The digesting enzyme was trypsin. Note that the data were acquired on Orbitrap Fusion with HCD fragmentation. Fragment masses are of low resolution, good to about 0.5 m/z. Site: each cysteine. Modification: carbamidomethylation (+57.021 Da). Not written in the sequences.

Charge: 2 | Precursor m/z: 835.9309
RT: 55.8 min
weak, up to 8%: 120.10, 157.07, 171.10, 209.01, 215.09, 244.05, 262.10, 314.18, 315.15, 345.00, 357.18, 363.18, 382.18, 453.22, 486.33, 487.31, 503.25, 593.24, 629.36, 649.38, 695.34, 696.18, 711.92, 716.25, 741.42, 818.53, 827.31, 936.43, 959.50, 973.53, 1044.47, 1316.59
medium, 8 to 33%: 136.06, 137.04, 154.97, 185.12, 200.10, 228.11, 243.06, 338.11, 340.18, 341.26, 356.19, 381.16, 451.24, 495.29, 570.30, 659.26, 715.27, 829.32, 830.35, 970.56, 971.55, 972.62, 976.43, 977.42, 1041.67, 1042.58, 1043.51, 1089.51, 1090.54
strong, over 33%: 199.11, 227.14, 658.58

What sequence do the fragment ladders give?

The precursor ion at m/z 835.9309 carries charge 2+, so its neutral mass is 1669.847 Da.

y ladder, starting at 19.018 for water plus a proton, read from the C-terminus:
y(n) 154.97: +135.95 = a gap, left open
y(n) 381.16: +226.19 = maybe E + P, or L/I + L/I; order not shown
y(n) 495.29: +114.13 = N
y(n) 715.27: +219.98 = maybe G + Y; order not shown
y(n) 829.32: +114.05 = N
y(n) 976.43: +147.11 = F
y(n) 1089.51: +113.08 = L/I
Step from the final y ion to the whole peptide (MH+): 581.34 = a gap, left open

From a start of one proton (1.007), the b ions read from the N-terminal end:
b2 227.14: +226.13 = maybe E + P, or L/I + L/I; order not shown
b3 356.19: +129.05 = E
b4 453.22: +97.03 = P
b6 695.34: +242.12 = maybe E + L/I, or K/Q + N; order not shown

Between the cleavages of b 453.22 and y 1089.51, by the precursor mass: 129.13 = E

The steps fix [gap 226.13]EPELFN[gap 219.98]N[gap 226.19][gap 135.95], where a mass stands for residues that they leave open. Read L as L or I.

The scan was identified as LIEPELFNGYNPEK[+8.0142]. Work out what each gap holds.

Gap 226.13 -> LI (226.168)
Gap 219.98 -> GY (220.085)
Gap 226.19 -> PE (226.095)
Gap 135.95 -> K[+8.0142] (136.109)
Total: 1669.844 Da calculated, 1669.847 Da from the precursor.

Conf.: 99%
Matched peaks: 120.10 (imm. F) | 136.06 (imm. Y) | 137.04 (y1-H2O) | 154.97 (y1) | 199.11 (a2) | 209.01 (b2-H2O) | 227.14 (b2) | 338.11 (b3-H2O) | 356.19 (b3) | 357.18 (b3 iso1) | 363.18 (y3-H2O) | 381.16 (y3) | 382.18 (y3 iso1) | 453.22 (b4) | 495.29 (y4) | 649.38 (y11-H2O^2) | 658.58 (y11^2) | 695.34 (b6) | 715.27 (y6) | 716.25 (y6 iso1) | 829.32 (y7) | 959.50 (y8-NH3) | 976.43 (y8) | 977.42 (y8 iso1) | 1089.51 (y9)